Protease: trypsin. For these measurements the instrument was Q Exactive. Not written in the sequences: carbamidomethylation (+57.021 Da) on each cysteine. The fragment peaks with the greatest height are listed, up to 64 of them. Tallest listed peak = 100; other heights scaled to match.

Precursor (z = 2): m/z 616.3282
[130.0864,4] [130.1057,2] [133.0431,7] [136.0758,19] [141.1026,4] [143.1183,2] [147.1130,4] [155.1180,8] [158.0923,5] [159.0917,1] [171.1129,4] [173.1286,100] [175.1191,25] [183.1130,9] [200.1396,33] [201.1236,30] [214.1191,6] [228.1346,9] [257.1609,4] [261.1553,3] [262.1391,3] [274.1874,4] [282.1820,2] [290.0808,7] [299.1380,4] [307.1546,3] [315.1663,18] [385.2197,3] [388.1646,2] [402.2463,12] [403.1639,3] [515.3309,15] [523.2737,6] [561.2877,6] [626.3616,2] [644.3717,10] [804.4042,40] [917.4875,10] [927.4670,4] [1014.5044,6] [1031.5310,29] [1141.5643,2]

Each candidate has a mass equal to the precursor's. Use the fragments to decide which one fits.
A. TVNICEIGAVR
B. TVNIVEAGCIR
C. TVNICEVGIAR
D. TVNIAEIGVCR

Candidate A. Matches among the b and y ions: 10 for A, 6 for B, 8 for C and 6 for D.

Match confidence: high, 99%
Explained peaks: 133.04 imm. C(cam), 143.12 IG-CO internal, 158.09 y1-NH3, 171.11 IG internal, 173.13 a2, 175.12 y1, 183.11 b2-H2O, 200.14 NI-CO internal, 201.12 b2, 214.12 VN internal, 228.13 NI internal, 257.16 y2-NH3, 274.19 y2, 290.08 CE internal, 315.17 b3, 385.22 y4-NH3, 388.16 NIC internal, 402.25 y4, 403.16 ICE internal, 515.33 y5, 626.36 y6-H2O, 644.37 y6, 804.40 y7, 917.49 y8, 1014.50 y9-NH3, 1031.53 y9